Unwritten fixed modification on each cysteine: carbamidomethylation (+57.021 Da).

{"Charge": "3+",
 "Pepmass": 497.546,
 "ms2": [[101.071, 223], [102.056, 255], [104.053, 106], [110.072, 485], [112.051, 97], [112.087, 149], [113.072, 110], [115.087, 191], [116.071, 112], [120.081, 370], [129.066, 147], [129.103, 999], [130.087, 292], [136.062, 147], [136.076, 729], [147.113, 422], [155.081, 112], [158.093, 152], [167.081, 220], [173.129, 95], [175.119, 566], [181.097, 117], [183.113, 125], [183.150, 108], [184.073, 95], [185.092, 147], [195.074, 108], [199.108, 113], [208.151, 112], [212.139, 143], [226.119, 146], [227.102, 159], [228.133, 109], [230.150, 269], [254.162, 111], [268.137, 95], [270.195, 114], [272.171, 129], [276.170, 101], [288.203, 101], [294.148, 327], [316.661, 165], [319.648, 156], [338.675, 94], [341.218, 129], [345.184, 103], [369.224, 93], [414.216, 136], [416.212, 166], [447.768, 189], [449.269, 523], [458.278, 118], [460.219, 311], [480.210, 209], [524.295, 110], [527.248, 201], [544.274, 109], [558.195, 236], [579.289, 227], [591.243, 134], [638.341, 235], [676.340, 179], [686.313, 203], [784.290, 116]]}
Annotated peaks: [(147.113, "y1 +K"), (294.148, "y2 +M(ox)"), (480.210, "y4 +AD"), (276.170, "b2 +KF"), (558.195, "b4 +S(ph)D"), (784.290, "b6 +PE"), (129.103, "y1-H2O"), (130.087, "y1-NH3"), (230.150, "y2-CH4SO"), (416.212, "y4-CH4SO"), (544.274, "y5-CH4SO"), (591.243, "y5-NH3"), (460.219, "b4-H3PO4"), (686.313, "b6-H3PO4"), (101.071, "imm Q"), (102.056, "imm E"), (104.053, "imm M"), (120.081, "imm F")]
Proposed sequence: KFS(ph)DPEVQADM(ox)K
Estimated confidence: 99%
Mods: phosphorylation on S3 and oxidation on M11; Chemical formula: C60H96N15O25PS; Intensity explained: 38%; Cleavages seen: 6 of 11; From protein: Heat shock 70 kDa protein (hsps-1, Q01233); Position in protein: 75-86; Organism: Neurospora crassa

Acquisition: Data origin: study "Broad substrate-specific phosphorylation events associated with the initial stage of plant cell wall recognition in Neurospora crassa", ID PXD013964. Source organism: Neurospora crassa. Proteins were cut into peptides with trypsin. The instrument in this experiment was Q Exactive.